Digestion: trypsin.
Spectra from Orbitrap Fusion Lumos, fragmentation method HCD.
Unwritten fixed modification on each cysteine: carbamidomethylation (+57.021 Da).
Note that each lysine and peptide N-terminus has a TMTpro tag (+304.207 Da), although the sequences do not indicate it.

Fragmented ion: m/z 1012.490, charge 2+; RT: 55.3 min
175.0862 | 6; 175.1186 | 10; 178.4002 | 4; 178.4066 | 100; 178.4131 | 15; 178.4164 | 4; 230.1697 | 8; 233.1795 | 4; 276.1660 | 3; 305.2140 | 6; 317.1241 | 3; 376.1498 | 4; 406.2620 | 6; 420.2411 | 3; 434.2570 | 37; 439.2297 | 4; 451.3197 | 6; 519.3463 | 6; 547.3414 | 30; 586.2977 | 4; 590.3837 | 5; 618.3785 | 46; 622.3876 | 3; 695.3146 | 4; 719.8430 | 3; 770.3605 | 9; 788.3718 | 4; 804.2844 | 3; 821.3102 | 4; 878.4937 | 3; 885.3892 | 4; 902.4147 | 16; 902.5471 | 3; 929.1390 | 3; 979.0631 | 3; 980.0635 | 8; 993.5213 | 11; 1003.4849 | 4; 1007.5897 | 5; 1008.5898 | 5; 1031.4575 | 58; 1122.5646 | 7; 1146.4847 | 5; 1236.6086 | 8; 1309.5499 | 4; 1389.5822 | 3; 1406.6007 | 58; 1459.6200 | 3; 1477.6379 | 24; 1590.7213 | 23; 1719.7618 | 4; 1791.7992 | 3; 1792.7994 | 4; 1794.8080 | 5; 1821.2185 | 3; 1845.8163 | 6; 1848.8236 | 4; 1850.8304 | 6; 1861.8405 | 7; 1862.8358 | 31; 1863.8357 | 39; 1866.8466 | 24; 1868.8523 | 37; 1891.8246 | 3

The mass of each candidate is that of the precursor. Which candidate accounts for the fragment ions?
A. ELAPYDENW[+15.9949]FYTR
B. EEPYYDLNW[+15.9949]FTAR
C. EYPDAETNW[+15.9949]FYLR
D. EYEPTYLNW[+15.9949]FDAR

ELAPYDENW[+15.9949]FYTR, candidate A. The b and y ions that match come to 19 for A, 3 for B, 3 for C and 3 for D.

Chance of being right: 90%
Ion assignments:
m/z 175.1186: y1
m/z 276.1660: y2
m/z 305.2140: intact tag
m/z 317.1241: int. NW[+15.9949]
m/z 376.1498: int. PYD
m/z 406.2620: a1
m/z 434.2570: b1
m/z 439.2297: y3
m/z 519.3463: a2
m/z 547.3414: b2
m/z 586.2977: y4
m/z 590.3837: a3
m/z 618.3785: b3
m/z 770.3605: y5-H2O
m/z 788.3718: y5
m/z 821.3102: int. PYDENW[+15.9949]
m/z 878.4937: b5
m/z 885.3892: y6-NH3
m/z 902.4147: y6
m/z 993.5213: b6
m/z 1003.4849: precursor-H2O++
m/z 1031.4575: y7
m/z 1122.5646: b7
m/z 1146.4847: y8
m/z 1236.6086: b8
m/z 1309.5499: y9
m/z 1389.5822: y10-NH3
m/z 1406.6007: y10
m/z 1459.6200: y11-H2O
m/z 1477.6379: y11
m/z 1590.7213: y12